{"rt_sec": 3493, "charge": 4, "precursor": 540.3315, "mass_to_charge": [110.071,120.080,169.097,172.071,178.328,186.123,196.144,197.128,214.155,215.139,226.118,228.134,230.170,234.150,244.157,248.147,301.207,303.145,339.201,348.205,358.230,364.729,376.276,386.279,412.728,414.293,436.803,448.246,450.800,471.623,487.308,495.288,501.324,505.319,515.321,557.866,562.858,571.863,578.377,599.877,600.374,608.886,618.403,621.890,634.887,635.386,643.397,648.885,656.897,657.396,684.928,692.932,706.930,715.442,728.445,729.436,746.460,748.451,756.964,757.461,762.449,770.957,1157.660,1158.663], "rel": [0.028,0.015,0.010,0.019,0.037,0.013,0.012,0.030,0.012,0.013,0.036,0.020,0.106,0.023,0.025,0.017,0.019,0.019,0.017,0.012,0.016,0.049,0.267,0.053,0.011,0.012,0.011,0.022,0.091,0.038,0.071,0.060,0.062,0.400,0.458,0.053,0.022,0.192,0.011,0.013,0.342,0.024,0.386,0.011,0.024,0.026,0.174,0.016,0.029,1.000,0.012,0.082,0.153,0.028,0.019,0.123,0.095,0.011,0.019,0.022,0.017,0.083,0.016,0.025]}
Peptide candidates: {"[+229.1629]-ALK[+229.1629]EEIGNVQLEK[+229.1629]": "99%"}
Matched intensity: 79%
Protein match: Kinectin (KTN1, Q86UP2)
Position in protein: 840-852
Matched peaks: 376.276: y1 +K[+229.1629], 505.319: y2 +E, 618.403: y3 +L, 746.460: y4 +Q, 301.207: b1 +[+229.1629]-A, 414.293: b2 +L, 386.279: b3++ +K[+229.1629], 450.800: b4++ +E, 515.321: b5++ +E, 571.863: b6++ +I, 600.374: b7++ +G, 657.396: b8++ +N, 706.930: b9++ +V, 770.957: b10++ +Q, 487.308: y2-H2O, 244.157: y2-H2O++, 728.445: y4-H2O, 729.436: y4-NH3, 364.729: y4-H2O++, 562.858: b6-H2O++, 648.885: b8-NH3++, 762.449: b10-NH3++, 172.071: int GN, 228.134: int VQ, 230.170: whole tag

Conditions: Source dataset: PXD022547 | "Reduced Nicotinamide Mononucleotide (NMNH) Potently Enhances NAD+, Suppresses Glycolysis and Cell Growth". The analysed material came from Homo sapiens. The sample: material: cultured cells. Protease used: trypsin. Spectra from Orbitrap Fusion Lumos, fragmentation method HCD.